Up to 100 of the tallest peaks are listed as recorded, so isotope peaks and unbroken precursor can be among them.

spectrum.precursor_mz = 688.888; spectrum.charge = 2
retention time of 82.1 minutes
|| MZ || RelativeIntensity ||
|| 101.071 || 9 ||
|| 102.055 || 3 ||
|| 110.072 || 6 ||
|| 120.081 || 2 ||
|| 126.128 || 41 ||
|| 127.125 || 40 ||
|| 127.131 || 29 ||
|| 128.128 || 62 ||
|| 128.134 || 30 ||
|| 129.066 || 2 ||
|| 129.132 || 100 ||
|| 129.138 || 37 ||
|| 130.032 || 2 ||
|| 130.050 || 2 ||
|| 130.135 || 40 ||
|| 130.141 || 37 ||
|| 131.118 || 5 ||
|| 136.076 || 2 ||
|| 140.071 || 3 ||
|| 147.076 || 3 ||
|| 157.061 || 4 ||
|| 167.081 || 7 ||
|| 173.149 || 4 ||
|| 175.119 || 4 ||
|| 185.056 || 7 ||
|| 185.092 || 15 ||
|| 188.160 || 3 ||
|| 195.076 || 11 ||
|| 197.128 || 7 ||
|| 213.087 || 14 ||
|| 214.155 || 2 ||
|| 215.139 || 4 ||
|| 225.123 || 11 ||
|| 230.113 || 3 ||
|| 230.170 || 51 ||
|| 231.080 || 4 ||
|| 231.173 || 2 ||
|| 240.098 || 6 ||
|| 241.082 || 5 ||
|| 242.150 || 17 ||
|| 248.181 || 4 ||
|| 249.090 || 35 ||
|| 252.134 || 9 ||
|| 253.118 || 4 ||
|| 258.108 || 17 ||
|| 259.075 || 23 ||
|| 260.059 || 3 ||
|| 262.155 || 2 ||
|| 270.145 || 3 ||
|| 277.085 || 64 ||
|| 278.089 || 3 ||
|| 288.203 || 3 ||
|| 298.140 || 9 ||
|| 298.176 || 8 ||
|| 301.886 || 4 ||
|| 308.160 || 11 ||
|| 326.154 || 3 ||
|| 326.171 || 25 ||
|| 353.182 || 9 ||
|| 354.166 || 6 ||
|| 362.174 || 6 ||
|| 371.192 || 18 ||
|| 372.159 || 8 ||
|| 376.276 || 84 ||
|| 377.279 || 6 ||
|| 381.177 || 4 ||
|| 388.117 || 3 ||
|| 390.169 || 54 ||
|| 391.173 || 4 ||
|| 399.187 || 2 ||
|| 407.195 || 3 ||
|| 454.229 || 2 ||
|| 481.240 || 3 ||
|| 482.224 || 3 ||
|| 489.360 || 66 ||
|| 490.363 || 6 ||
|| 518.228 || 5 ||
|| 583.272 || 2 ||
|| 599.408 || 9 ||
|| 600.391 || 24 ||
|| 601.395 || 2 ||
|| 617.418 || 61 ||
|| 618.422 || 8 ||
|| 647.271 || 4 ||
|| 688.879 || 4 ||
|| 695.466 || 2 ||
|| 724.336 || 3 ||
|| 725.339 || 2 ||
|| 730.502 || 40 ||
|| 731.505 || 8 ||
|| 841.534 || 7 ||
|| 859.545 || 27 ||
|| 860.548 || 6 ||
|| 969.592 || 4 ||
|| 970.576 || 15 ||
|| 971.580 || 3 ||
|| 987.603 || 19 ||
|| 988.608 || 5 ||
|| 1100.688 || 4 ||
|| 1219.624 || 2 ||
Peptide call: M(+15.99)ELQEIQLK(+229.16) (confidence 50%); M(+15.99)EIQEIQLK(+229.16) (confidence 50%)
The sequence fits with Ile and with Leu.
Matched peaks, assuming the first:
Q immonium	101.07
E immonium	102.06
reporter ion	126.13
reporter ion	127.13
reporter ion	127.13
reporter ion	128.13
reporter ion	128.13
reporter ion	129.13
reporter ion	129.14
reporter ion	130.14
reporter ion	130.14
b2-CH4SO	213.09
int LQ-CO	214.16
int QE-CO	230.11
intact tag	230.17
intact tag+i	231.17
int QE-H2O	240.10
int LQ	242.15
a2	249.09
int QE	258.11
b2-H2O	259.08
b2	277.09
b2+i	278.09
b3-CH4SO	326.17
int ELQ-H2O	353.18
a3	362.17
int ELQ	371.19
b3-H2O	372.16
y1	376.28
y1+i	377.28
b3	390.17
b3+i	391.17
b4-CH4SO	454.23
y2	489.36
y2+i	490.36
b4	518.23
b5-CH4SO	583.27
y3-H2O	599.41
y3-NH3	600.39
y3-NH3+i	601.40
y3	617.42
y3+i	618.42
b5	647.27
y4	730.50
y4+i	731.51
y5-H2O	841.53
y5	859.55
y5+i	860.55
y6-H2O	969.59
y6-NH3	970.58
y6-NH3+i	971.58
y6	987.60
y6+i	988.61
y7	1100.69

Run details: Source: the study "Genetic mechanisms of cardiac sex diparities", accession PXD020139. The sample derives from Mus musculus. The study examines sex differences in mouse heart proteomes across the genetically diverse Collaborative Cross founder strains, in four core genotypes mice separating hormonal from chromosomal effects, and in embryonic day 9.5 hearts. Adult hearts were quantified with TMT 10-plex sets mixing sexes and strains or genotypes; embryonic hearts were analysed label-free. Hearts lysed with or without subcellular fractionation, reduced (TCEP), alkylated (CAM), methanol/chloroform precipitated, trypsin digested, TMT 10-plex labelled (adult) or label-free (e9.5), StageTip or high-pH reversed-phase fractionated into 10 fractions, LC-MS/MS on Q Exactive HF. Experimental condition: material: heart; mixed conditions: sexes and strains or genotypes in one TMT set; fraction: 3. Proteolytic enzyme: trypsin. Spectra were acquired by HCD fragmentation; the instrument was Q Exactive HF.